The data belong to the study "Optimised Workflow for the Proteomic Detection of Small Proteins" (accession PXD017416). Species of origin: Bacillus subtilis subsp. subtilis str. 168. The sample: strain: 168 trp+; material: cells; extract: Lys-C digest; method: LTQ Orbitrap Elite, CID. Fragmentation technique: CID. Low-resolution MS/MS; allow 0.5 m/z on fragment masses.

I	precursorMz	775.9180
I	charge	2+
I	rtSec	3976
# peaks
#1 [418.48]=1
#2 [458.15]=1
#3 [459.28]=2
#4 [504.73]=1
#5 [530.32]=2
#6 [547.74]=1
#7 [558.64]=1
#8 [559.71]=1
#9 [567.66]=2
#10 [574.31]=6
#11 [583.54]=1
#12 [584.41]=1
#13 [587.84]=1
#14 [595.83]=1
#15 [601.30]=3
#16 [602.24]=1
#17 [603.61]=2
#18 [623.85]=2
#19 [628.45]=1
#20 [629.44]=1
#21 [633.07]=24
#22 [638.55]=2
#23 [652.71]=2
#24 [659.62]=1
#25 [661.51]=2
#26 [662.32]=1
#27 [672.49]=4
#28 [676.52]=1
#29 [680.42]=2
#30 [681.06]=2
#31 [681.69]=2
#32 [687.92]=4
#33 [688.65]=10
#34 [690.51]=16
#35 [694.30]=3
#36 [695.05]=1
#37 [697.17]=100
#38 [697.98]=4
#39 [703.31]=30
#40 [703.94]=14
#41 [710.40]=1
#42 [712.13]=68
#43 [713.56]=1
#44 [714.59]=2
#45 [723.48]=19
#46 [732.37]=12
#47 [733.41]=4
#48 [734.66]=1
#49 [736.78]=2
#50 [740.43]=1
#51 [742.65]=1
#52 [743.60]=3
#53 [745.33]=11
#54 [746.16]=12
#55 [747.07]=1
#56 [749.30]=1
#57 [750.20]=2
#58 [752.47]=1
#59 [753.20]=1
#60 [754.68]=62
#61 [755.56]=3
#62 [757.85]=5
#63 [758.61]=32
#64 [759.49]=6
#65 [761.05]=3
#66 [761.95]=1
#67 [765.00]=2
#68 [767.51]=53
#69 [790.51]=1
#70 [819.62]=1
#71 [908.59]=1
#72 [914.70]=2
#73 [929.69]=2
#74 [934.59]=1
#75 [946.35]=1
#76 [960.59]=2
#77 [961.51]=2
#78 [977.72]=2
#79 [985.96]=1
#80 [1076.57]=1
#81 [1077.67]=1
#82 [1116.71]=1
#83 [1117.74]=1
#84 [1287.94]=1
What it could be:
1. (carb)-DVSIFRSERGLTK (confidence 85%)
Modified residues: carbamylation on the N-terminus
Formula: C66H111N21O22
Matched intensity: 24%
Source protein: Iron-sulfur cluster assembly protein SufB (sufB, O32162)
Taxon: Bacillus subtilis
Neutral mass: 1549.821 Da
Order not fixed by the main ion series: V2-S7, R9-K13
Peak identities:
574.31: y5
703.31: y6
697.17: y12^2
687.92: y12-H2O^2